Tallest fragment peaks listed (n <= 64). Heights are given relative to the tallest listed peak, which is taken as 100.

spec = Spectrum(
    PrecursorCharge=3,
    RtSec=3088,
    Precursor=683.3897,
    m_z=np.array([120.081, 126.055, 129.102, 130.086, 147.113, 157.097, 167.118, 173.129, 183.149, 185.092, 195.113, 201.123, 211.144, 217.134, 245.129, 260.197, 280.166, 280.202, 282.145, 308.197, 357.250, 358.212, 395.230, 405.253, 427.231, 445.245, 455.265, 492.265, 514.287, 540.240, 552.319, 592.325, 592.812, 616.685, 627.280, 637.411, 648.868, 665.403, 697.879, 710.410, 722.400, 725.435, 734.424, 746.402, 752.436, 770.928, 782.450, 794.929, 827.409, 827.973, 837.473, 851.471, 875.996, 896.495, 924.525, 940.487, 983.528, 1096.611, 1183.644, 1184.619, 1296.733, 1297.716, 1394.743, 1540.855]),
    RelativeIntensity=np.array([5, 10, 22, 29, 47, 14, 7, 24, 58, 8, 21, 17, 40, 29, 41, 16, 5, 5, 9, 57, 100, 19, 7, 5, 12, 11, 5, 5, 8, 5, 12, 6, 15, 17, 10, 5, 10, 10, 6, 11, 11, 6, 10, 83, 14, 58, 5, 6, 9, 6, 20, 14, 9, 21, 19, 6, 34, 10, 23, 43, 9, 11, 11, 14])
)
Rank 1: ISPPLPFLSLSGGGPRDPLK, 0.99
Modified residues: none
Chemical formula: C95H154N24O26
Explained intensity: 75%
Cleavages seen: 15 of 19
Peak assignments: {"y1 +K": 147.11, "y2 +L": 260.20, "y3 +P": 357.25, "y6 +PRD": 725.44, "y7 +G": 782.45, "y9 +GG": 896.50, "y10 +S": 983.53, "y10^2+": 492.27, "y11 +L": 1096.61, "y12 +S": 1183.64, "y12^2+": 592.33, "y13 +L": 1296.73, "y13^2+": 648.87, "y14^2+ +F": 722.40, "y15 +P": 1540.86, "y15^2+": 770.93, "y17^2+ +PL": 876.00, "y18^2+ +P": 924.53, "y18^3+": 616.69, "b2 +IS": 201.12, "b4 +PP": 395.23, "b7 +LPF": 752.44, "y1-H2O": 129.10, "y1-NH3": 130.09, "b3-H2O": 280.17, "b7-H2O": 734.42, "a2": 173.13, "internal SP-CO": 157.10, "internal PP-CO": 167.12, "internal PL-CO": 183.15, "internal SP": 185.09, "internal PP": 195.11, "internal PL": 211.14, "internal PF-CO": 217.13, "internal PF": 245.13, "internal SPP": 282.15, "internal PPL": 308.20, "internal LPF": 358.21, "internal PPLP": 405.25, "internal PFLS": 445.25, "internal PLPF": 455.27, "internal PPLPF": 552.32, "internal PPLPFL": 665.40, "Imm-F": 120.08}

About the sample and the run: The sample: run type: standard. Fragmentation by HCD. Origin: chemical peptide synthesis.